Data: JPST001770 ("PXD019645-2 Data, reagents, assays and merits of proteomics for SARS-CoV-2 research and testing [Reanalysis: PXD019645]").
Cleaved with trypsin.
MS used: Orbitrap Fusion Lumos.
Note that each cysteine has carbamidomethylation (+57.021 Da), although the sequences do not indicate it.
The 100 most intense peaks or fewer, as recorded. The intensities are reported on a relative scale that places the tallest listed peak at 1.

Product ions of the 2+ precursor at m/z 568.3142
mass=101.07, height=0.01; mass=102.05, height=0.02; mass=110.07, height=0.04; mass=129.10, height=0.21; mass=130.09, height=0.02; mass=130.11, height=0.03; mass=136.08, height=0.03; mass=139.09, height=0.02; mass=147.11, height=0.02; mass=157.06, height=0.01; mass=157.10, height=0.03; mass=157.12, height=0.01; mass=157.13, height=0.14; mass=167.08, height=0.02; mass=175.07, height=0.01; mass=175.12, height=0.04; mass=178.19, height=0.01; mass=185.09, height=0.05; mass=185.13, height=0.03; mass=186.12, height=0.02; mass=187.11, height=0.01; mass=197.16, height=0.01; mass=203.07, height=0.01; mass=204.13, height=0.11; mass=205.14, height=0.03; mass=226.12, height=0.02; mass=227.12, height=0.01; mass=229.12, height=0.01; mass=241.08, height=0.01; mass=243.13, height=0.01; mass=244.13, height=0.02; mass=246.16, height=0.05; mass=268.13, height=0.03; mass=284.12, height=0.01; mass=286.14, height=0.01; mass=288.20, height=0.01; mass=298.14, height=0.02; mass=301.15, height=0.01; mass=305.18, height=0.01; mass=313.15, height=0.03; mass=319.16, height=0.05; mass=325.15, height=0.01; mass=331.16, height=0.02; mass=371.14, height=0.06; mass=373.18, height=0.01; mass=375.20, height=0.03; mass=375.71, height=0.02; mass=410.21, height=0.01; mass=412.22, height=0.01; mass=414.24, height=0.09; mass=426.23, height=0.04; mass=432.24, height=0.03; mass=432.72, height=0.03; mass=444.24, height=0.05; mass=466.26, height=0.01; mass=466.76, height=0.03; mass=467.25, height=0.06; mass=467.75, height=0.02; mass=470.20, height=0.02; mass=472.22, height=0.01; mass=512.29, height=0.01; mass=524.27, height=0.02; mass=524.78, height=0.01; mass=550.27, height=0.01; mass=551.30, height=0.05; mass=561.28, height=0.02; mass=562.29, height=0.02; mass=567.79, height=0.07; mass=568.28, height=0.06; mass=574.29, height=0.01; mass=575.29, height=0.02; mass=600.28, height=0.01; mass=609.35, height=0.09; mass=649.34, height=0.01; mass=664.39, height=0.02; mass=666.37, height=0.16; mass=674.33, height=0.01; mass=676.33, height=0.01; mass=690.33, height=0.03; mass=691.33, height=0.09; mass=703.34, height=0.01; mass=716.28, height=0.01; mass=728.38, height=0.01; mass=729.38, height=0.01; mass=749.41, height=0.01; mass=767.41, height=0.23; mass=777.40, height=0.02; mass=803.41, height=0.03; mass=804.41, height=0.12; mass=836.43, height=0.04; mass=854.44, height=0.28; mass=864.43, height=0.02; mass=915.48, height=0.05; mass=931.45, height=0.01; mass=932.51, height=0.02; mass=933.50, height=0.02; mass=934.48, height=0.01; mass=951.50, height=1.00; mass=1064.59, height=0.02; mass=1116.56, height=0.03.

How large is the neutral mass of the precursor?
It is 1134.614 Da, since (m/z − 1.00728) × 2 gives that value.

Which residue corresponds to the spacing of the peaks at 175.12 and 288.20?
A gap of 113.08 fits leucine or isoleucine (L/I), residue mass 113.08.

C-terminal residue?
Arginine, symbol R.

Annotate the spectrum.
175.12 → y1 +R
288.20 → y2 +L
512.29 → y4 +HS
609.35 → y5 +P
305.18 → y5(2+)
666.37 → y6 +G
767.41 → y7 +T
854.44 → y8 +S
951.50 → y9 +P
1064.59 → y10 +L
185.13 → b2 +AL
649.34 → y6-NH3
749.41 → y7-H2O
836.43 → y8-H2O
467.25 → y9-H2O(2+)
157.13 → a2
157.10 → PS-CO internal
167.08 → PS-H2O internal
185.09 → PS internal
268.13 → PST-H2O internal
286.14 → PST internal
110.07 → imm H

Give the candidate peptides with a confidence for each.
ALPSTGPHSLR
P(correct): 99%
Competing matches: none found
Looks chimeric with: SDKLEELDGK [z=2] - y1 147.11, b2 203.07, y2 204.13, y3 319.16, b3 331.16, y4 432.24, b4 444.24, y5 561.28, y6 690.33, y7 803.41